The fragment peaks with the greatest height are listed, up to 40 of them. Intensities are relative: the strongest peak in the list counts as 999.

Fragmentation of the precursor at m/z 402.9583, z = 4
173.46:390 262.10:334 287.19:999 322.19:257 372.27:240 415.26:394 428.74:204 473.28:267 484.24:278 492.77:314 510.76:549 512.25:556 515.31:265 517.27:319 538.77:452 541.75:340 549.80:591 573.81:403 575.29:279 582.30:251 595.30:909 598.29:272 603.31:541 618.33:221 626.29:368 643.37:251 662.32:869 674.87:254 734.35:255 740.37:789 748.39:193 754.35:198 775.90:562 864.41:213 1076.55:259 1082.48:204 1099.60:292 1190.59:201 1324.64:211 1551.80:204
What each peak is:
- c2, 262.10
- z2, 287.19
- z5++, 322.19
- z3, 415.26
- z7++, 428.74
- c8++, 484.24
- z8++, 492.77
- c4, 512.25
- c9++, 541.75
- z9++, 549.80
- c10++, 598.29
- z10++, 618.33
- c5, 626.29
- z5, 643.37
- c11++, 662.32
- z11++, 674.87
- c12++, 740.37
- c6, 754.35
- c9, 1082.48
Interpretation: DELHNQNVDLQRK
Certainty: near certain, 99%
Other candidates: nothing close
Mods: none
Monoisotopic mass: 1607.8016 Da
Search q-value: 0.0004
Source protein: Dixin (Dixdc1, Q80Y83)
Protein positions: 426-438
Species: Mus musculus
Observed mass: 1607.804 Da

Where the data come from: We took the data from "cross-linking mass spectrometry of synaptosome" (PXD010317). The sample originates from Mus musculus. Digestion was done with trypsin. Run on LTQ Orbitrap Elite, fragmented with ETD.